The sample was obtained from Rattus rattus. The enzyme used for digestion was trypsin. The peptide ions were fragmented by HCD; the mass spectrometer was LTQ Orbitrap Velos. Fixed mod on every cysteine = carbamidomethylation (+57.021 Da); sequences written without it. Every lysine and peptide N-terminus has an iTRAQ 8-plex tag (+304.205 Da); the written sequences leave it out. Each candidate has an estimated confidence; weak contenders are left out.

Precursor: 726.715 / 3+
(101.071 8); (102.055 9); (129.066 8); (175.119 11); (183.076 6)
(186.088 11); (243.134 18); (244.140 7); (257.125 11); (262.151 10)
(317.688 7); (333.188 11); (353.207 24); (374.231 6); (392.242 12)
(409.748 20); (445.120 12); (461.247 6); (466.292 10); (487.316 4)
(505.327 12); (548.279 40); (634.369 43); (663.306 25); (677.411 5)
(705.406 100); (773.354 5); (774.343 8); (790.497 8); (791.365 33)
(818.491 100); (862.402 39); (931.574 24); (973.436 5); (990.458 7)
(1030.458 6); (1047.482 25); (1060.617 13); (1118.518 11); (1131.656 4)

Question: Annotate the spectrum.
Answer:
175.119	y1+
262.151	y2+
333.188	y3+
461.247	y4+
548.279	y5+
663.306	y6+
791.365	y7+
862.402	y8+
990.458	y9+
1047.482	y10+
1118.518	y11+
392.242	b1+
505.327	b2+
634.369	b3+
705.406	b4+
818.491	b5+
931.574	b6+
1060.617	b7+
1131.656	b8+
244.140	y2-H2O+
773.354	y7-H2O+
774.343	y7-NH3+
973.436	y9-NH3+
1030.458	y10-NH3+
487.316	b2-H2O+
677.411	a4+
790.497	a5+
129.066	int AG
186.088	int GQ
243.134	int IE
257.125	int AGQ
101.071	imm(Q)
102.055	imm(E)

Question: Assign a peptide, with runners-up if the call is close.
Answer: SIEALLEAGQAQDSQASR - almost certain

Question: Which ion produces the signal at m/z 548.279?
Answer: m/z 548.279 is labelled y5+, which refers to the last 5 residues (SQASR), charge 1+.